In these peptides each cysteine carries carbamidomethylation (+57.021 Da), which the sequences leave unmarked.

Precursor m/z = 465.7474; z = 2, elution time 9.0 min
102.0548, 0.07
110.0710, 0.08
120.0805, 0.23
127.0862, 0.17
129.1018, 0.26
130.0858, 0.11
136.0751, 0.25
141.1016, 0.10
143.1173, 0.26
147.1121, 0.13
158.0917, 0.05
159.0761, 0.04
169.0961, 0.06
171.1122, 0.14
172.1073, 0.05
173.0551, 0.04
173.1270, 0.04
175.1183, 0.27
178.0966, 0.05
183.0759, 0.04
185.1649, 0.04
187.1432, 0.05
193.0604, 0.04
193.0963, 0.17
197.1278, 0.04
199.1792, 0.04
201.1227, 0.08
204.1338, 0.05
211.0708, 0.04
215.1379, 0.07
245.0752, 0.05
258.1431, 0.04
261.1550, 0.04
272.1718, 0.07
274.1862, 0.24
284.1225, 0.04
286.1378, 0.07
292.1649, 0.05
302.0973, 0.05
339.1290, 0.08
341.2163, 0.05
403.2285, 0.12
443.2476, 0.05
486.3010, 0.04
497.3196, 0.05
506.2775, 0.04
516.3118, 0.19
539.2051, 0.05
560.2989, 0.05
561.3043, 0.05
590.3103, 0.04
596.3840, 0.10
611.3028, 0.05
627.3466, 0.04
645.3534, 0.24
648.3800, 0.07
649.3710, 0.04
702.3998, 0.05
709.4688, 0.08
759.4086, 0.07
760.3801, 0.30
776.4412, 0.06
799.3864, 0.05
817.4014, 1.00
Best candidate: IGDEIEVR
P(correct): 0.99
Elemental formula: C39H67N11O15 | Error: -1.7 ppm | Share of listed intensity explained: 48% | Backbone bonds with an ion: 7 of 7 | Protein: Eukaryotic translation initiation factor 2 subunit 3 (eif2s3, Q54XD8) | Residues: 284-291 | Observed mass: 929.480 Da | Residues whose order the peaks leave open: none
Fragment ions: 817.4014 = y7; 760.3801 = y6; 175.1183 = y1; 143.1173 = a2; 274.1862 = y2; 645.3534 = y5; 516.3118 = y4; 171.1122 = b2; 403.2285 = y3; 286.1378 = b3; 102.0548 = immonium E; 245.0752 = int DE; 158.0917 = y1-NH3; 302.0973 = int GDE; 799.3864 = y7-H2O; 627.3466 = y5-H2O; 258.1431 = a3; 173.0551 = int GD

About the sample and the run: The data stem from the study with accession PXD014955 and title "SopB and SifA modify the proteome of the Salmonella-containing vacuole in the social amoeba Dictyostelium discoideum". Species in the dataset: Dictyostelium discoideum and Salmonella enterica subsp. enterica serovar Typhimurium str. 14028S. Experimental condition: fraction: gel slice 6. The enzyme used for digestion was trypsin. Run on Q Exactive, fragmented with HCD.